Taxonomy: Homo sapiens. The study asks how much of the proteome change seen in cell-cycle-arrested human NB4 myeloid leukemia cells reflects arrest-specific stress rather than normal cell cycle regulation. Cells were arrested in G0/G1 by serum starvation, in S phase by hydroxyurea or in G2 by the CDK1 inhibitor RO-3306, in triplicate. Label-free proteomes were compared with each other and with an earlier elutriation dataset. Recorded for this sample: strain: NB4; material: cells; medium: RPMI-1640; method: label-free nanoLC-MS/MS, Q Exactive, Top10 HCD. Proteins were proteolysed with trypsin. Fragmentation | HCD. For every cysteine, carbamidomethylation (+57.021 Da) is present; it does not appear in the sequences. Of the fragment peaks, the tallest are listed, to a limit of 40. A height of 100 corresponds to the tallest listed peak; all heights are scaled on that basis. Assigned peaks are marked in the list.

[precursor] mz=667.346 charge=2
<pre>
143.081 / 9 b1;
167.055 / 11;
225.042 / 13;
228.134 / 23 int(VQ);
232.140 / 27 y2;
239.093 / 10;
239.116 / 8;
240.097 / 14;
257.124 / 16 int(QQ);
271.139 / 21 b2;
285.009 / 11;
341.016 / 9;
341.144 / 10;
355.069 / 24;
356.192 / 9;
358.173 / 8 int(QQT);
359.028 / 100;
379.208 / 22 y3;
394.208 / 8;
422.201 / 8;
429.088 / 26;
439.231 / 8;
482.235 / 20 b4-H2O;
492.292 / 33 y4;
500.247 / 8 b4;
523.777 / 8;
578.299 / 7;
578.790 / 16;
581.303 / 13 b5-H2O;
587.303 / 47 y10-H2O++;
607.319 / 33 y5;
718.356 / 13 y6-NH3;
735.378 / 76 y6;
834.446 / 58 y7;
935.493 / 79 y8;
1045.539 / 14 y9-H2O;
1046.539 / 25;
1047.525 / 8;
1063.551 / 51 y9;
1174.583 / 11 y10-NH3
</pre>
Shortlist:
1. (carb)-VQQTVQDLFGR [secure]
PTMs: carbamylation on the N-terminus; Elemental formula: C57H92N18O19; Intensity explained: 64%; Protein match: Stress-70 protein, mitochondrial (HSPA9, P38646); Species: Homo sapiens; Measured neutral mass: 1332.677 Da; Order not shown by the fragments: G10-R11